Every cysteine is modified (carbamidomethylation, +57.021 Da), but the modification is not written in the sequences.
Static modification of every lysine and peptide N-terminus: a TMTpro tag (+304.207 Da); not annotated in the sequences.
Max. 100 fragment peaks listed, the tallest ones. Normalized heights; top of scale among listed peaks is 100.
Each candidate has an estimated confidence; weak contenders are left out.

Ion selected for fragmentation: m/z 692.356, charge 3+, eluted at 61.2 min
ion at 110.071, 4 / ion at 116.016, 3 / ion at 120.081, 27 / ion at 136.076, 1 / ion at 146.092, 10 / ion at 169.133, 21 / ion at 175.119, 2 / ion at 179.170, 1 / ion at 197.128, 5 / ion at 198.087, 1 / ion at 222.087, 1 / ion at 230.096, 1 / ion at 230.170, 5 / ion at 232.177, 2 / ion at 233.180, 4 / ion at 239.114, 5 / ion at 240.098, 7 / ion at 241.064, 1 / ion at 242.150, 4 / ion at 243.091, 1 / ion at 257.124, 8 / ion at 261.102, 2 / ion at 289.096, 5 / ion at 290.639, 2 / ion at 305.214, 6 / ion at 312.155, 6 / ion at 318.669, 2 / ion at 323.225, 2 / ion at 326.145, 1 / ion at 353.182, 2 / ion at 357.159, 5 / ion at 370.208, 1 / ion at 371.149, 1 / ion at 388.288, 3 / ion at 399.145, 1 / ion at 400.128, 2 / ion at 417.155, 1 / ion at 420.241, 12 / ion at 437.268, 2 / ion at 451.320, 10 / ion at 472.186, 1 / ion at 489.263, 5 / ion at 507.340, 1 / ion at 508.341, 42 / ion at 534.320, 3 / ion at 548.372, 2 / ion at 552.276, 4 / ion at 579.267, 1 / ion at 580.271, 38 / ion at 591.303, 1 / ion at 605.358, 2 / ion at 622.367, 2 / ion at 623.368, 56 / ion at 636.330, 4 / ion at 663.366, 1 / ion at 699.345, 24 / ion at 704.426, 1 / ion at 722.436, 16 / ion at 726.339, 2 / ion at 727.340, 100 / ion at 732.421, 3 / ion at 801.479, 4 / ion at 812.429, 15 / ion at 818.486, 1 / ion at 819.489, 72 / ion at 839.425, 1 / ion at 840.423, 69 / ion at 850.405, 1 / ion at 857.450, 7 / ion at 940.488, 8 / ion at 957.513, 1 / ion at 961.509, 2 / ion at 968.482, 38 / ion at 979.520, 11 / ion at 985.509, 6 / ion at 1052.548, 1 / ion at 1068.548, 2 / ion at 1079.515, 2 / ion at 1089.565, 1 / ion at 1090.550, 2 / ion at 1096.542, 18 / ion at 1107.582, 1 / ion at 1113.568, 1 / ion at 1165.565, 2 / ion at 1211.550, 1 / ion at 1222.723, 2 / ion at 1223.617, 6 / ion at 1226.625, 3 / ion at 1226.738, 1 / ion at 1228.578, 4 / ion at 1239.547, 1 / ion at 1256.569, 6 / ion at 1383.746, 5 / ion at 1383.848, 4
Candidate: DCFLQQCPVDGK
Conf.: 99%
Modified residues: only the fixed ones; From protein: Adhesion G protein-coupled receptor B1 (Adgrb1, C0HL12); Protein positions: 509-520; Taxon: Rattus norvegicus; Observed mass: 2074.046 Da
Peaks accounted for:
451.320: y1
508.341: y2
623.368: y3
722.436: y4
819.489: y5
979.520: y6
1107.582: y7
420.241: b1
580.271: b2
727.340: b3
840.423: b4
968.482: b5
1096.542: b6
1256.569: b7
605.358: y3-H2O
704.426: y4-H2O
801.479: y5-H2O
961.509: y6-H2O
1089.565: y7-H2O
1090.550: y7-NH3
1079.515: b6-NH3
1239.547: b7-NH3
552.276: a2
699.345: a3
812.429: a4
940.488: a5
1068.548: a6
1228.578: a7
169.133: internal PV-CO
197.128: internal PV
242.150: internal LQ
257.124: internal QQ
261.102: internal QC-CO
289.096: internal QC
312.155: internal PVD
357.159: internal CPV
370.208: internal LQQ
417.155: internal QQC
472.186: internal CPVD
120.081: immonium F
305.214: tag ion

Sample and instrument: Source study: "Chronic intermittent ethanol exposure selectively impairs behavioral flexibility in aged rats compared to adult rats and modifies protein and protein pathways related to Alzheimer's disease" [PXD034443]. The sample was obtained from Rattus norvegicus. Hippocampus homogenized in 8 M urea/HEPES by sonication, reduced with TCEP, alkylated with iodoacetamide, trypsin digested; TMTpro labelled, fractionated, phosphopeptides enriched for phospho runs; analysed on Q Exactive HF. Conditions of this sample: material: hippocampus; time: aged (70 weeks old at start); tmt mix: ethanol gavage and water gavage rats; fraction: 24. The sample was digested using trypsin. For these measurements the instrument was Q Exactive HF.